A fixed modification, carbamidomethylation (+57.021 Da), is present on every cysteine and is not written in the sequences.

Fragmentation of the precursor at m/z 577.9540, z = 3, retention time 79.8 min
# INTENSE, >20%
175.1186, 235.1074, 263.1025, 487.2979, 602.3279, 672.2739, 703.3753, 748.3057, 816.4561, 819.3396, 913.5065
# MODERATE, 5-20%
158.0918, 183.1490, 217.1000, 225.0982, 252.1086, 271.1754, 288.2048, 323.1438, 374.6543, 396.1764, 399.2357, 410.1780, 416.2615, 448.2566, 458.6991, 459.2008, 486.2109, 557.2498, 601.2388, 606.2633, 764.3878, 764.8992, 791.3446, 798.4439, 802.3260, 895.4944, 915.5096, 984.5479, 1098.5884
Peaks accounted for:
m/z 175.1186: y1 +R
m/z 288.2048: y2 +I
m/z 416.2615: y3 +Q
m/z 487.2979: y4 +A
m/z 602.3279: y5 +D
m/z 703.3753: y6 +T
m/z 816.4561: y7 +L
m/z 913.5065: y8 +P
m/z 984.5479: y9 +A
m/z 1098.5884: y10 +N
m/z 263.1025: b2 +FD
m/z 748.3057: b6
m/z 374.6543: b6 2+
m/z 819.3396: b7 +A
m/z 458.6991: b8 2+ +P
m/z 158.0918: y1-NH3
m/z 271.1754: y2-NH3
m/z 399.2357: y3-NH3
m/z 798.4439: y7-H2O
m/z 895.4944: y8-H2O
m/z 448.2566: y8-H2O 2+
m/z 557.2498: b10-NH3 2+
m/z 235.1074: a2
m/z 791.3446: a7
m/z 225.0982: SH internal
m/z 252.1086: HN internal
m/z 323.1438: HNA internal
m/z 410.1780: SHNA internal
m/z 486.2109: FSHN internal
m/z 459.2008: b8 2+ isotope
Candidate: FDFSHNAPLTDAQIR
Match confidence: 99%
Modified residues: none | Mass error: +1.5 ppm | Matched intensity: 84% | Backbone bonds with an ion: 11 of 14 | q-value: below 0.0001 | Organism: Cupriavidus metallidurans | Measured neutral mass: 1730.840 Da | Stretches of unproven order: F1-D2, F3-H5

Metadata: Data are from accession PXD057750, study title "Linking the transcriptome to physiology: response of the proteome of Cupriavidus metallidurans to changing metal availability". Sample origin: Cupriavidus metallidurans CH34. Recorded for this sample: medium: Tris-buffered mineral salt medium with sodium gluconate. Digested with trypsin. Acquired on Orbitrap Exploris 480 with HCD.